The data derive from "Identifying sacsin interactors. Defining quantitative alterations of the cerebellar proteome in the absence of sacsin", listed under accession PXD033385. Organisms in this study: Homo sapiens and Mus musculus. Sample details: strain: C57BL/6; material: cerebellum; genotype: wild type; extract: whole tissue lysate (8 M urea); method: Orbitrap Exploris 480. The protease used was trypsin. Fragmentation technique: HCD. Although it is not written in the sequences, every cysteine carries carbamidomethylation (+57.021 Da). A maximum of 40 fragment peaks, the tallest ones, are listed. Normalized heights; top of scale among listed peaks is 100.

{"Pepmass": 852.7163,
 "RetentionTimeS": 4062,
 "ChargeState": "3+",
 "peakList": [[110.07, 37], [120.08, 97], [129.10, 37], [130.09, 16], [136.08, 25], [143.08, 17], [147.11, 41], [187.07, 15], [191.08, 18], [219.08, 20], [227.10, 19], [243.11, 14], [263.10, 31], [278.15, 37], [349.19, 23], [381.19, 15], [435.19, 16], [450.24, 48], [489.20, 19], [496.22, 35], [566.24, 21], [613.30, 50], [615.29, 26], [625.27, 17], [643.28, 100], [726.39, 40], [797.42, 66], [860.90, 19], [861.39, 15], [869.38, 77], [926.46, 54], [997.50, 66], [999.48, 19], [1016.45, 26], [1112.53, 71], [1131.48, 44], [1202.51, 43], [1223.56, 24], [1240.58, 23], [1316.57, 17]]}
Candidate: GSVHDFPEFDANQDAEALYTAMK (confidence 99%)
Modified residues: none | Elemental formula: C112H162N28O39S | Monoisotopic mass: 2555.1275 Da | Matched intensity: 91% | Observed mass: 2555.127 Da | Order not fixed by the main ion series: G1-H4, P7-E8
Labelled peaks:
| m/z | ion |
|---|---|
| 643.28 | b6 |
| 120.08 | imm(F) |
| 869.38 | b8 |
| 1112.53 | y10 |
| 797.42 | y7 |
| 997.50 | y9 |
| 926.46 | y8 |
| 613.30 | y5 |
| 450.24 | y4 |
| 1131.48 | b10 |
| 1202.51 | b11 |
| 147.11 | y1 |
| 726.39 | y6 |
| 278.15 | y2 |
| 110.07 | imm(H) |
| 129.10 | y1-H2O |
| 496.22 | b5 |
| 263.10 | internal DF |
| 615.29 | a6 |
| 1016.45 | b9 |
| 136.08 | imm(Y) |
| 1223.56 | y11-NH3 |
| 349.19 | y3 |
| 1240.58 | y11 |
| 566.24 | b10(2+) |
| 227.10 | internal PE |
| 489.20 | internal DFPE |
| 625.27 | b6-H2O |
| 130.09 | y1-NH3 |
| 435.19 | b8(2+) |
| 381.19 | b4 |
| 187.07 | internal DA |
| 243.11 | internal NQ |